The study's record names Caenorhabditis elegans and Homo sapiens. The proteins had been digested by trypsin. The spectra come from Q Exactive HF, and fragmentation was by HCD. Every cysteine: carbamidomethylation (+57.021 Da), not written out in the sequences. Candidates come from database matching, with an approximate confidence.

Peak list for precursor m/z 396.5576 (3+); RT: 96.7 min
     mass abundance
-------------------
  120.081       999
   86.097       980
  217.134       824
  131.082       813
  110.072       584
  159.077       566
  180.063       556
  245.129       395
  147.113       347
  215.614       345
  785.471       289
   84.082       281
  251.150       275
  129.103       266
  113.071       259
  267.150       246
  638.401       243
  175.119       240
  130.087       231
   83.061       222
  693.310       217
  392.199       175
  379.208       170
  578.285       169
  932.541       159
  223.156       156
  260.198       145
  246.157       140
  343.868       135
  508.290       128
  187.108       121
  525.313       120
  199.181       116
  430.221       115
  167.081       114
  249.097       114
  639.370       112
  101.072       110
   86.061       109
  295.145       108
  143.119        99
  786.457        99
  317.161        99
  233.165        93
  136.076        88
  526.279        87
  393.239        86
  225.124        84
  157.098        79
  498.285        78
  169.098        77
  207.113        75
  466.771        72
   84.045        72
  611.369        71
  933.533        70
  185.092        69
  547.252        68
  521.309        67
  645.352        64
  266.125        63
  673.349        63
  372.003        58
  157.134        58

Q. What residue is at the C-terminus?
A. Lysine, i.e. K.

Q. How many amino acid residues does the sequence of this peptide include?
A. Residues: 10.

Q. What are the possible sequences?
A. ASPFFLQHIK
Estimated confidence: 99%

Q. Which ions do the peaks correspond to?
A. 84.05: imm. Q-NH3, 84.08: imm. K-NH3, 86.10: imm. L/I, 101.07: imm. Q, 110.07: imm. H, 120.08: imm. F, 129.10: y1-H2O+, 130.09: y1-NH3+, 131.08: a2+, 147.11: y1+, 157.10: internal-SP-CO, 159.08: b2+, 167.08: internal-SP-H2O, 185.09: internal-SP, 217.13: internal-PF-CO, 223.16: internal-HI-CO, 245.13: internal-PF, 251.15: internal-HI, 260.20: y2+, 266.13: internal-QH, 267.15: internal-FF-CO, 295.15: internal-FF, 343.87: y8+++, 379.21: internal-LQH, 392.20: internal-PFF, 393.24: y6++, 466.77: y7++, 508.29: y4-NH3+, 525.31: y4+, 526.28: internal-FLQH, 638.40: y5+, 785.47: y6+, 932.54: y7+